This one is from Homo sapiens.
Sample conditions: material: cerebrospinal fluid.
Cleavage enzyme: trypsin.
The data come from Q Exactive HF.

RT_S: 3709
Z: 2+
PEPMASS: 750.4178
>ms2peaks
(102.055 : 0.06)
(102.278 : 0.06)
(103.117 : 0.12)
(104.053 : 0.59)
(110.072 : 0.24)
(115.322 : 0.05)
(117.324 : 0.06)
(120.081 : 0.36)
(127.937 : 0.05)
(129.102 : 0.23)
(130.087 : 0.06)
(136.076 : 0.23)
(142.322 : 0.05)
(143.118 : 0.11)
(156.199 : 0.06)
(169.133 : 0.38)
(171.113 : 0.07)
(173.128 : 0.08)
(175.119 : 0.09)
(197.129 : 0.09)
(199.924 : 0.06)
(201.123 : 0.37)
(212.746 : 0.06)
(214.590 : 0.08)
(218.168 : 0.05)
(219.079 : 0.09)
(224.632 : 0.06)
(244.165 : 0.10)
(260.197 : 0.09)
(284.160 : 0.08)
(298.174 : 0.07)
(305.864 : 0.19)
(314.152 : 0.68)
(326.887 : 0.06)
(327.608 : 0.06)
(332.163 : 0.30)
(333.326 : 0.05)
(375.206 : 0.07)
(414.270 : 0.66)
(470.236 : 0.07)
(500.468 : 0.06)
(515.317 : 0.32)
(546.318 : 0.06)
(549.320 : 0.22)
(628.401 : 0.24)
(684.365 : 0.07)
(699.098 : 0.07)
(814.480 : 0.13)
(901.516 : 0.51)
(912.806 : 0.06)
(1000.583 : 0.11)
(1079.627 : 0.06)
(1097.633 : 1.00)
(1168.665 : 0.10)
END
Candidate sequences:
#1 LSMAPVSWITPGLK | 99%
Chemical formula: C70H114N16O18S
Mass error: -0.5 ppm
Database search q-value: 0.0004
Protein match: Alpha-1B-glycoprotein (A1BG, P04217)
Observed mass: 1498.821 Da
Order not fixed by the main ion series: L1-S2, P11-G12, L13-K14
Annotation: 104.053 = M immonium | 129.102 = y1-H2O | 130.087 = y1-NH3 | 143.118 = int(GL-CO) | 169.133 = int(PV-CO) | 171.113 = int(GL) | 173.128 = a2 | 197.129 = int(PV) | 201.123 = b2 | 219.079 = int(SM) | 260.197 = y2 | 284.160 = int(PVS) | 314.152 = b3-H2O | 332.163 = b3 | 414.270 = y4 | 470.236 = int(PVSW) | 515.317 = y5 | 549.320 = y10^2+ | 628.401 = y6 | 814.480 = y7 | 901.516 = y8 | 1000.583 = y9 | 1079.627 = y10-H2O | 1097.633 = y10 | 1168.665 = y11